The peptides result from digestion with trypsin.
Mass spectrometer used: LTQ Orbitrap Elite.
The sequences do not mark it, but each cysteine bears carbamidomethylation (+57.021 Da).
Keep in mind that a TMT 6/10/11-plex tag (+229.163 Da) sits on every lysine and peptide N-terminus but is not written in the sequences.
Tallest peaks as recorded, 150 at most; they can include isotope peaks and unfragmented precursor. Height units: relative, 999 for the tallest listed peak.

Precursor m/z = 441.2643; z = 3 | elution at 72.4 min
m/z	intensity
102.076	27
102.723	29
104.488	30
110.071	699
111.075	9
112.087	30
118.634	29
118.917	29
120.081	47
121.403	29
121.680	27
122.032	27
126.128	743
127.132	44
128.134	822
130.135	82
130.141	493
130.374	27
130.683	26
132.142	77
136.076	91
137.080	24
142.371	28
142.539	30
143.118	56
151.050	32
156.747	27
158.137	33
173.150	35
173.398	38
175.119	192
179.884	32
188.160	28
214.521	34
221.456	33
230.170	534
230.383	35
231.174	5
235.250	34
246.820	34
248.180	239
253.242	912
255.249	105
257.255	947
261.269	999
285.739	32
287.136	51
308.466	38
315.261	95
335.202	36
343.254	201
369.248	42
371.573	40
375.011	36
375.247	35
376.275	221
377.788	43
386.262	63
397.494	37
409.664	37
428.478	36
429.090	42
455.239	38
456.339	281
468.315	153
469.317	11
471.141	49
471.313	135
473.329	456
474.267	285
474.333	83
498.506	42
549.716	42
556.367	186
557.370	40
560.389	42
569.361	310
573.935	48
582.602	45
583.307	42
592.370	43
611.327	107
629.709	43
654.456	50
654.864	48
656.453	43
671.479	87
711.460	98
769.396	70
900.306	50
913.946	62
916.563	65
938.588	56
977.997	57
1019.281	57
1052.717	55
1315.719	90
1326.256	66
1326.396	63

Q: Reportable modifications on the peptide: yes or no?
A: Modifications to report: none.

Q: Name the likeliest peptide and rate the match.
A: LLPSAHAVER
Chance of being right: 98%

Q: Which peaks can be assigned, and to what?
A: 175.119: y_1 +R, 474.267: y_4 +AVE, 611.327: y_5 +H, 769.396: y_7 +SA, 343.254: b_1 +L, 456.339: b_2 +L, 711.460: b_5 +PSA, 287.136: y_2-NH3, 315.261: a_1, 110.071: imm H, 112.087: imm R-NH3, 230.170: tag ion, 126.128: reporter, 127.132: reporter, 128.134: reporter, 130.135: reporter, 130.141: reporter, 111.075: imm H+i, 231.174: tag ion+i

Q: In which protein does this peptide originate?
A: Acyl-CoA dehydrogenase family member 10 (MGAL_10B017474, A0A8B6GBP5), residues 316 to 325.

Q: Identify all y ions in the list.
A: y1, y4, y5 and y7.